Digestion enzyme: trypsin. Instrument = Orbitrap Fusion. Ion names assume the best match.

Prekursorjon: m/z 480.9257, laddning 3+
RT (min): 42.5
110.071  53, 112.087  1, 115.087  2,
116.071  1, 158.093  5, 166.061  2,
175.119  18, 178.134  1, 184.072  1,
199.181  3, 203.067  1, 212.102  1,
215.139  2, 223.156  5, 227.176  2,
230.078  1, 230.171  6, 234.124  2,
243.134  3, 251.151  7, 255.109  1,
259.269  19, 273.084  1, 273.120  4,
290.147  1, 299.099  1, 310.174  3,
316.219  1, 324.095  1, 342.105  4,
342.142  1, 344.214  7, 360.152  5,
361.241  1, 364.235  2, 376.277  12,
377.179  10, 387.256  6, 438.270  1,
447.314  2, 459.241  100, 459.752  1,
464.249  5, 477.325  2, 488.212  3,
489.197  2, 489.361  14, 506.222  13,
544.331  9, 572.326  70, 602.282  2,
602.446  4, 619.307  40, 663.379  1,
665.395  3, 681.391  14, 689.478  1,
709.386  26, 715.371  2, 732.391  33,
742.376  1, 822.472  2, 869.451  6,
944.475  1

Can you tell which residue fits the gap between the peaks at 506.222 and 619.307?
With a residue mass of 113.084, leucine or isoleucine (L/I) matches the gap of 113.085.

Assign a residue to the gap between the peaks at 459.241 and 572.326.
The step is 113.085; leucine or isoleucine (L/I) has residue mass 113.084 and matches it.

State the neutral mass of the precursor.
1439.755 Da, obtained as 3 × (m/z − 1.00728).

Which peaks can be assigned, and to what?
175.119 is y1 +R, 290.147 is y2 +D, 377.179 is y3 +S, 506.222 is y4 +E, 619.307 is y5 +L, 732.391 is y6 +L, 869.451 is y7 +H, 344.214 is b1 +[TMT6plex]-N, 459.241 is b2 +D, 572.326 is b3 +L, 709.386 is b4 +H, 822.472 is b5 +L, 158.093 is y1-NH3, 273.120 is y2-NH3, 360.152 is y3-NH3, 488.212 is y4-H2O, 489.197 is y4-NH3, 602.282 is y5-NH3, 715.371 is y6-NH3, 316.219 is a1, 544.331 is a3, 681.391 is a4, 199.181 is internal LL-CO, 203.067 is internal SD, 215.139 is internal LE-CO, 223.156 is internal LH-CO, 227.176 is internal LL, 243.134 is internal LE, 251.151 is internal LH, 364.235 is internal LHL, 110.071 is imm H, 112.087 is imm R-NH3, 230.171 is intact tag

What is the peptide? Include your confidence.
[TMT6plex]-NDLHLLESDR
Probability: 0.99

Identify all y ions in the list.
y1, y2, y3, y4, y5, y6 and y7.

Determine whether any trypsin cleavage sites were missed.
None.

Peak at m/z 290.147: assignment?
m/z 290.147 corresponds to y2, i.e. the last 2 residues (DR), charge 1+.